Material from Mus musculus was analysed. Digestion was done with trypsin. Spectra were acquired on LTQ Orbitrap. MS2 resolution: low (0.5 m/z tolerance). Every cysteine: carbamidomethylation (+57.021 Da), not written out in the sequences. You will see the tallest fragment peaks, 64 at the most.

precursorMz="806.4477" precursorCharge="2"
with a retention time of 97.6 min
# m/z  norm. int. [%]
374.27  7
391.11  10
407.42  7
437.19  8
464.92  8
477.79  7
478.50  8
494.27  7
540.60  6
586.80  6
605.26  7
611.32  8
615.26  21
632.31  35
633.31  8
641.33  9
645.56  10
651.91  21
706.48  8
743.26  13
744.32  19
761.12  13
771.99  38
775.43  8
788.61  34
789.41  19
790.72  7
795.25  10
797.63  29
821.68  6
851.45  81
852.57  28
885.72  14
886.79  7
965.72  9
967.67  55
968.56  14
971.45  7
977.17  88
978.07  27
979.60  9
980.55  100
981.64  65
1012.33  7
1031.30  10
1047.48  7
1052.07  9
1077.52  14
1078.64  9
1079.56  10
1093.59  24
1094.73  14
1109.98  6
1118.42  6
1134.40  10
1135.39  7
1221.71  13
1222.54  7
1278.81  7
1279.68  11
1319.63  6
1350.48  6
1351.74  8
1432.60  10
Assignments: y3 (407.42), y4 (478.50), y5 (641.33), y7 (851.45), y8 (980.55), y9 (1093.59), y10 (1221.71), y10++ (611.32), b3 (391.11), b5 (632.31), b6 (761.12), b8 (971.45), b9 (1134.40), b5-NH3 (615.26), b6-H2O (743.26), b6-NH3 (744.32), precursor-H2O++ (797.63), b5 iso1 (633.31), y7 iso1 (852.57), y8 iso1 (981.64), y9 iso1 (1094.73), b9 iso1 (1135.39), y10 iso1 (1222.54)
Sequences that fit: {"FNEQIEPIYALLR(+6)": 0.99}
PTMs: a heavy SILAC label on R13; Elemental formula: C69[13C]6H116N18O21; Theoretical neutral mass: 1610.8764 Da; Precursor error: +2.8 ppm; Share of listed intensity explained: 49%; Bond coverage: 7 of 12; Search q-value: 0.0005